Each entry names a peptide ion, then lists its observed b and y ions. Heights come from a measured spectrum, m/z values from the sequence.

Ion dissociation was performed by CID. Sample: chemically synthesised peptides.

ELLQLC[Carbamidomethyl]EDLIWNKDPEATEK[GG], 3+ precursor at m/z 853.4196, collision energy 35
• 243.134 → 2.2 b2;
• 261.156 → 6.5 y1;
• 356.218 → 5.4 b3;
• 390.198 → 5.4 y2;
• 394.693 → 4.3 y6²⁺;
• 484.277 → 4.3 b4;
• 491.246 → 15.2 y3;
• 516.254 → 7.6 y8²⁺;
• 562.283 → 13.0 y4;
• 573.275 → 19.6 y9²⁺;
• 597.361 → 7.6 b5;
• 666.315 → 40.2 y10²⁺;
• 691.326 → 2.2 y5;
• 722.857 → 28.3 y11²⁺;
• 757.391 → 2.2 b6;
• 779.399 → 13.0 y12²⁺;
• 788.378 → 47.8 y6;
• 828.427 → 2.2 b13²⁺;
• 836.912 → 17.4 y13²⁺;
• 886.434 → 8.7 b7;
• 901.434 → 37.0 y14²⁺;
• 903.405 → 13.0 y7;
• 981.449 → 97.8 y15²⁺;
• 998.988 → 4.3 b16²⁺;
• 1001.461 → 2.2 b8;
• 1031.500 → 5.4 y8;
• 1034.506 → 4.3 b17²⁺;
• 1037.991 → 100.0 y16²⁺;
• 1085.030 → 8.7 b18²⁺;
• 1102.020 → 33.7 y17²⁺;
• 1114.545 → 4.3 b9;
• 1145.543 → 4.3 y9;
• 1149.552 → 2.2 b19²⁺;
• 1158.562 → 43.5 y18²⁺;
• 1227.629 → 8.7 b10;
• 1331.623 → 5.4 y10;
• 1413.708 → 3.3 b11

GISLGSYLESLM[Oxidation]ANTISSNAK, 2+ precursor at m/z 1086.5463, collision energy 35
• 332.193 → 3.0 y3;
• 371.229 → 1.0 b4;
• 419.225 → 11.0 y4;
• 428.250 → 2.0 b5;
• 506.257 → 64.0 y5;
• 515.282 → 3.0 b6;
• 619.341 → 15.0 y6;
• 626.814 → 2.0 y12²⁺;
• 678.346 → 6.0 b7;
• 720.389 → 23.0 y7;
• 791.430 → 9.0 b8;
• 829.409 → 3.0 y15²⁺;
• 834.432 → 43.0 y8;
• 872.925 → 2.0 y16²⁺;
• 901.435 → 8.0 y17²⁺;
• 905.469 → 56.0 y9;
• 920.472 → 16.0 b9;
• 957.977 → 11.0 y18²⁺;
• 1001.494 → 24.0 y19²⁺;
• 1007.504 → 13.0 b10;
• 1052.504 → 80.0 y10;
• 1058.036 → 7.0 y20²⁺;
• 1120.589 → 8.0 b11;
• 1165.588 → 34.0 y11;
• 1252.620 → 100.0 y12;
• 1267.624 → 14.0 b12;
• 1338.661 → 12.0 b13;
• 1381.663 → 68.0 y13;
• 1452.704 → 8.0 b14;
• 1494.747 → 43.0 y14;
• 1553.752 → 7.0 b15;
• 1657.810 → 12.0 y15;
• 1666.836 → 18.0 b16;
• 1744.842 → 5.0 y16;
• 1753.868 → 4.0 b17;
• 1801.864 → 9.0 y17;
• 1840.900 → 2.0 b18;
• 1954.943 → 2.0 b19

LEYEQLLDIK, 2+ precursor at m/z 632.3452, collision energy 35
• 243.134 → 5.6 b2;
• 260.197 → 31.1 y2;
• 375.224 → 55.6 y3;
• 406.197 → 1.1 b3;
• 429.750 → 4.4 y7²⁺;
• 488.308 → 50.0 y4;
• 511.282 → 6.7 y8²⁺;
• 575.803 → 6.7 y9²⁺;
• 601.392 → 6.7 y5;
• 663.298 → 1.1 b5;
• 729.451 → 1.1 y6;
• 776.383 → 17.8 b6;
• 889.467 → 13.3 b7;
• 1004.494 → 100.0 b8;
• 1021.556 → 4.4 y8;
• 1117.578 → 10.0 b9

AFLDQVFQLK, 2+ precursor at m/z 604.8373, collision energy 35
• 219.113 → 31.0 b2;
• 260.197 → 26.0 y2;
• 332.197 → 17.0 b3;
• 381.729 → 5.0 y6²⁺;
• 388.255 → 35.0 y3;
• 439.243 → 2.0 y7²⁺;
• 447.224 → 17.0 b4;
• 495.785 → 52.0 y8²⁺;
• 535.324 → 100.0 y4;
• 569.319 → 16.0 y9²⁺;
• 575.282 → 18.0 b5;
• 634.392 → 39.0 y5;
• 674.351 → 57.0 b6;
• 762.451 → 37.0 y6;
• 821.419 → 27.0 b7;
• 877.478 → 89.0 y7;
• 949.478 → 42.0 b8;
• 990.562 → 82.0 y8;
• 1062.562 → 38.0 b9

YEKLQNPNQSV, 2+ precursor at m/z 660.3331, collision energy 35
• 205.118 → 2.0 y2;
• 293.113 → 7.0 b2;
• 333.177 → 6.0 y3;
• 421.208 → 8.0 b3;
• 437.227 → 3.0 b7²⁺;
• 447.220 → 6.0 y4;
• 494.248 → 2.0 b8²⁺;
• 514.280 → 8.0 y9²⁺;
• 534.292 → 14.0 b4;
• 544.273 → 100.0 y5;
• 558.278 → 19.0 b9²⁺;
• 578.801 → 3.0 y10²⁺;
• 601.794 → 34.0 b10²⁺;
• 776.394 → 66.0 b6;
• 786.374 → 9.0 y7;
• 873.446 → 2.0 b7;
• 899.458 → 10.0 y8;
• 987.489 → 6.0 b8;
• 1027.553 → 18.0 y9;
• 1115.548 → 7.0 b9

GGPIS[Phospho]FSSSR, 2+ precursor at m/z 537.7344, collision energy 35
• 175.119 → 2.0 y1;
• 212.103 → 8.0 b3;
• 262.151 → 5.0 y2;
• 325.187 → 11.0 b4;
• 349.183 → 22.0 y3;
• 432.187 → 58.0 y7²⁺;
• 436.215 → 27.0 y4;
• 480.713 → 100.0 y8²⁺;
• 492.185 → 1.0 b5;
• 509.224 → 10.0 y9²⁺;
• 583.283 → 20.0 y5;
• 639.254 → 2.0 b6;
• 726.286 → 3.0 b7;
• 750.282 → 36.0 y6;
• 813.318 → 1.0 b8;
• 863.366 → 3.0 y7;
• 900.350 → 1.0 b9

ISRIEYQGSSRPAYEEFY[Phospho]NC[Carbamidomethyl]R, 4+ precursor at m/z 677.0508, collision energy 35
• 335.150 → 5.0 y2;
• 346.615 → 2.0 y4²⁺;
• 357.224 → 2.0 b3;
• 381.711 → 4.0 b6²⁺;
• 420.149 → 34.0 y5²⁺;
• 445.740 → 28.0 b7²⁺;
• 449.193 → 18.0 y3;
• 458.909 → 1.0 b12³⁺;
• 470.309 → 3.0 b4;
• 474.251 → 3.0 b8²⁺;
• 482.588 → 2.0 b13³⁺;
• 484.670 → 8.0 y6²⁺;
• 517.767 → 2.0 b9²⁺;
• 528.882 → 1.0 y11³⁺;
• 536.943 → 4.0 b14³⁺;
• 549.192 → 5.0 y7²⁺;
• 557.892 → 1.0 y12³⁺;
• 561.283 → 2.0 b10²⁺;
• 579.957 → 16.0 b15³⁺;
• 599.351 → 17.0 b5;
• 605.910 → 4.0 y14³⁺;
• 622.971 → 27.0 b16³⁺;
• 630.723 → 7.0 y8²⁺;
• 639.333 → 15.0 b11²⁺;
• 648.596 → 10.0 y15³⁺;
• 666.242 → 5.0 y9²⁺;
• 692.222 → 41.0 y4;
• 702.951 → 9.0 y16³⁺;
• 714.768 → 6.0 y10²⁺;
• 723.378 → 5.0 b13²⁺;
• 745.965 → 1.0 y17³⁺;
• 753.004 → 5.0 b18³⁺;
• 762.414 → 13.0 b6;
• 783.660 → 3.0 y18³⁺;
• 791.018 → 2.0 b19³⁺;
• 792.819 → 3.0 y11²⁺;
• 804.910 → 11.0 b14²⁺;
• 836.335 → 18.0 y12²⁺;
• 839.291 → 24.0 y5;
• 844.361 → 5.0 b20³⁺;
• 864.704 → 16.0 y20³⁺;
• 869.431 → 33.0 b15²⁺;
• 879.851 → 15.0 y13²⁺;
• 890.473 → 11.0 b7;
• 908.361 → 100.0 y14²⁺;
• 933.953 → 37.0 b16²⁺;
• 947.495 → 2.0 b8;
• 968.333 → 3.0 y6;
• 972.391 → 2.0 y15²⁺;
• 1007.487 → 11.0 b17²⁺;
• 1097.376 → 1.0 y7;
• 1129.002 → 2.0 b18²⁺

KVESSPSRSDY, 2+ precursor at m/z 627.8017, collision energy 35
• 228.171 → 5.0 b2;
• 357.213 → 8.0 b3;
• 358.185 → 2.0 b7²⁺;
• 362.667 → 2.0 y6²⁺;
• 384.140 → 1.0 y3;
• 436.235 → 5.0 b8²⁺;
• 444.245 → 4.0 b4;
• 479.751 → 3.0 b9²⁺;
• 514.220 → 1.0 y9²⁺;
• 531.277 → 13.0 b5;
• 537.265 → 100.0 b10²⁺;
• 563.754 → 2.0 y10²⁺;
• 724.326 → 49.0 y6;
• 811.358 → 19.0 y7;
• 871.463 → 2.0 b8;
• 898.390 → 39.0 y8;
• 1027.433 → 68.0 y9;
• 1126.501 → 51.0 y10

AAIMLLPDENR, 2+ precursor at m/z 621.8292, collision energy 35
• 256.166 → 3.0 b3;
• 289.162 → 2.0 y2;
• 387.206 → 9.0 b4;
• 418.204 → 3.0 y3;
• 494.250 → 3.0 y8²⁺;
• 500.290 → 33.0 b5;
• 533.231 → 2.0 y4;
• 550.792 → 10.0 y9²⁺;
• 586.311 → 4.0 y10²⁺;
• 613.374 → 82.0 b6;
• 630.284 → 100.0 y5;
• 710.427 → 1.0 b7;
• 743.368 → 50.0 y6;
• 825.454 → 2.0 b8;
• 856.452 → 17.0 y7;
• 987.493 → 9.0 y8

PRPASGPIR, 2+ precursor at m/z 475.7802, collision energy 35
• 175.119 → 15.0 y1;
• 254.161 → 45.0 b2;
• 255.145 → 6.0 b5²⁺;
• 283.656 → 1.0 b6²⁺;
• 332.182 → 7.0 b7²⁺;
• 349.203 → 2.0 y7²⁺;
• 385.256 → 2.0 y3;
• 388.724 → 2.0 b8²⁺;
• 422.251 → 3.0 b4;
• 427.254 → 6.0 y8²⁺;
• 442.277 → 5.0 y4;
• 509.283 → 1.0 b5;
• 529.309 → 3.0 y5;
• 566.305 → 7.0 b6;
• 600.346 → 3.0 y6;
• 663.357 → 1.0 b7;
• 697.399 → 100.0 y7;
• 776.441 → 17.0 b8

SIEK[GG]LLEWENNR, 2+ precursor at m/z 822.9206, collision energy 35
• 289.162 → 3.0 y2;
• 330.166 → 7.0 b3;
• 403.205 → 20.0 y3;
• 424.188 → 3.0 y6²⁺;
• 464.261 → 3.0 b7²⁺;
• 480.730 → 6.0 y7²⁺;
• 532.247 → 36.0 y4;
• 537.272 → 5.0 y8²⁺;
• 557.301 → 1.0 b8²⁺;
• 572.304 → 11.0 b4;
• 621.822 → 5.0 b9²⁺;
• 658.341 → 45.0 y9²⁺;
• 678.843 → 10.0 b10²⁺;
• 685.388 → 30.0 b5;
• 718.327 → 100.0 y5;
• 722.863 → 30.0 y10²⁺;
• 735.865 → 2.0 b11²⁺;
• 779.405 → 16.0 y11²⁺;
• 798.472 → 46.0 b6;
• 847.369 → 60.0 y6;
• 927.515 → 54.0 b7;
• 960.453 → 55.0 y7;
• 1073.537 → 31.0 y8;
• 1113.594 → 21.0 b8;
• 1242.636 → 11.0 b9;
• 1315.675 → 2.0 y9;
• 1356.679 → 6.0 b10;
• 1444.718 → 6.0 y10;
• 1470.722 → 3.0 b11

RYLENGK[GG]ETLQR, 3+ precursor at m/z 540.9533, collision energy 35
• 175.119 → 9.0 y1;
• 259.158 → 1.0 y4²⁺;
• 303.178 → 20.0 y2;
• 320.172 → 4.0 b2;
• 367.185 → 1.0 b6²⁺;
• 416.262 → 27.0 y3;
• 433.256 → 25.0 b3;
• 444.749 → 18.0 y6²⁺;
• 473.259 → 17.0 y7²⁺;
• 488.254 → 24.0 b7²⁺;
• 517.309 → 69.0 y4;
• 552.775 → 6.0 b8²⁺;
• 562.298 → 35.0 b4;
• 594.802 → 9.0 y9²⁺;
• 603.299 → 7.0 b9²⁺;
• 646.352 → 100.0 y5;
• 651.344 → 6.0 y10²⁺;
• 659.841 → 7.0 b10²⁺;
• 676.341 → 27.0 b5;
• 723.870 → 9.0 b11²⁺;
• 733.363 → 32.0 b6;
• 888.490 → 2.0 y6;
• 945.511 → 2.0 y7;
• 975.501 → 1.0 b7